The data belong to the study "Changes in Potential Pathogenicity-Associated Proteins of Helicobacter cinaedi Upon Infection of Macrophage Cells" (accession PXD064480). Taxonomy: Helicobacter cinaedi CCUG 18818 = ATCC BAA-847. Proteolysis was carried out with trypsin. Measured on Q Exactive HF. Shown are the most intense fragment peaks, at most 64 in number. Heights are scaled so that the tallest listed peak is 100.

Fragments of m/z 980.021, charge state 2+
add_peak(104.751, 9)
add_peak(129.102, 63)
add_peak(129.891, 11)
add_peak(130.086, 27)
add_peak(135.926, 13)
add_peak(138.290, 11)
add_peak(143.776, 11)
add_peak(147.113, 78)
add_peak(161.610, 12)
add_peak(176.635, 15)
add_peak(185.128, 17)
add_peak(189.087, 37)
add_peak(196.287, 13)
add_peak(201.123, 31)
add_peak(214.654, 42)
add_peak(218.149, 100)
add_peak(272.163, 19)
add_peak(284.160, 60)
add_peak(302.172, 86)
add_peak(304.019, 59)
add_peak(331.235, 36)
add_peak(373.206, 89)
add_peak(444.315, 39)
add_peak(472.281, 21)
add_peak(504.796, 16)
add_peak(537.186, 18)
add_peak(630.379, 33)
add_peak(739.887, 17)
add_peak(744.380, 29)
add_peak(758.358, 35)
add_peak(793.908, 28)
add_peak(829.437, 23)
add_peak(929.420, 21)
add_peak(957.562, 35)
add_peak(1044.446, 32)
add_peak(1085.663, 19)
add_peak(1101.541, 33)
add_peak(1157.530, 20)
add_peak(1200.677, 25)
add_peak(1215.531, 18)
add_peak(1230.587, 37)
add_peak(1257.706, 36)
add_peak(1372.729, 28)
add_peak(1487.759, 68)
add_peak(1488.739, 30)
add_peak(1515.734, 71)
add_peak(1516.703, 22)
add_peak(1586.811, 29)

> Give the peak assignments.
- y1+ +K, 147.113
- y2+ +A, 218.149
- y3+ +I, 331.235
- y4+ +I, 444.315
- y6+ +AD, 630.379
- y9+ +VEV, 957.562
- y10+ +K, 1085.663
- y11+ +D, 1200.677
- y12+ +G, 1257.706
- y13+ +D, 1372.729
- y14+ +N[Deamidated], 1487.759
- y14++, 744.380
- y15+ +V, 1586.811
- y15++, 793.908
- y16++ +A, 829.437
- b2+ +TS, 189.087
- b3+ +I, 302.172
- b4+ +A, 373.206
- b5+ +V, 472.281
- b11+, 1101.541
- b12+ +E, 1230.587
- b15+ +VAD, 1515.734
- b15++, 758.358
- y1-H2O+, 129.102
- y1-NH3+, 130.086
- y2-NH3+, 201.123
- b3-H2O+, 284.160
- IA internal, 185.128
- SIA internal, 272.163

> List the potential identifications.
{"TSIAVN[Deamidated]DGDKVEVADIIAK": 0.99}

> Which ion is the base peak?
That's y2+ at m/z 218.149, in other words the last 2 residues (AK), charge 1+.